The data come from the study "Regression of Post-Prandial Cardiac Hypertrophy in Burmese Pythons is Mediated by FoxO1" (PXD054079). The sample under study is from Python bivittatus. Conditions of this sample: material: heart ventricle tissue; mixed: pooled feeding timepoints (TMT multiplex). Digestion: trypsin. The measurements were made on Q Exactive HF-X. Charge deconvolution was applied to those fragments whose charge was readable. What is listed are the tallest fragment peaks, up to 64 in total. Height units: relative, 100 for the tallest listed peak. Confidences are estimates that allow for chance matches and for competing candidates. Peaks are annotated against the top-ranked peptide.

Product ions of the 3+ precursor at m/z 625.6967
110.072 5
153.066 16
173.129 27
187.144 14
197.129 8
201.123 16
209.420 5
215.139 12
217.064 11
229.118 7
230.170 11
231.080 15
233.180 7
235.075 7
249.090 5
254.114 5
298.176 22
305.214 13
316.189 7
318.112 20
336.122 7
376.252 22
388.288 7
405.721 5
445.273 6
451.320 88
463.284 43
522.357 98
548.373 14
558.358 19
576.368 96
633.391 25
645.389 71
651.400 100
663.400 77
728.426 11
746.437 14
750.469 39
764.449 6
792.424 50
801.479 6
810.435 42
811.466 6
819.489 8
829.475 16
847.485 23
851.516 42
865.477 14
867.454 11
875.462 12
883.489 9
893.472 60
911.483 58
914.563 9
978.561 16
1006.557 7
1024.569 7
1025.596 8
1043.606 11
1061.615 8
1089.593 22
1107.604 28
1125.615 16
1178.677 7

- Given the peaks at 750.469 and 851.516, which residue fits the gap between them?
  That is a gap of 101.047, so it matches threonine (T) (residue mass 101.048).

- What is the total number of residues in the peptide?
  The peptide has 12 residues.

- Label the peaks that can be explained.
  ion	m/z
int(SI-CO)	173.129
int(TL-CO)	187.144
int(TL-H2O)	197.129
int(SI)	201.123
int(TL)	215.139
int(SM(ox)-H2O)	217.064
int(VE)	229.118
int(M(ox)T-H2O)	231.080
int(SM(ox))	235.075
int(M(ox)T)	249.090
int(TLT-H2O)	298.176
tag ion	305.214
int(TLT)	316.189
int(SM(ox)T-H2O)	318.112
int(SM(ox)T)	336.122
b(1)	376.252
b(2)-H2O	445.273
y(1)	451.320
b(2)	463.284
y(2)	522.357
a(3)	548.373
b(3)-H2O	558.358
b(3)	576.368
y(3)-H2O	633.391
b(4)-H2O	645.389
y(3)	651.400
b(4)	663.400
b(5)-CH4SO	746.437
y(4)	750.469
b(5)-H2O	792.424
b(5)	810.435
b(6)-CH4SO	847.485
y(5)	851.516
a(6)	883.489
b(6)-H2O	893.472
b(6)	911.483
b(7)-H2O	1006.557
b(7)	1024.569
b(8)-CH4SO	1061.615
b(8)-H2O	1107.604
b(8)	1125.615

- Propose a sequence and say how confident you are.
  (tmtpro)-ASISM(ox)TLTVEAK(tmtpro), 0.99

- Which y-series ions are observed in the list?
  y1, y2, y3, y4 and y5.

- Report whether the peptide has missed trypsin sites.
  No.

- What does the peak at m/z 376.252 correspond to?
  m/z 376.252 represents b(1), namely the first residue (A), charge 1+.

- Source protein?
  Titin (TTN, A0A9F5I8Y1), residues 1519 to 1530.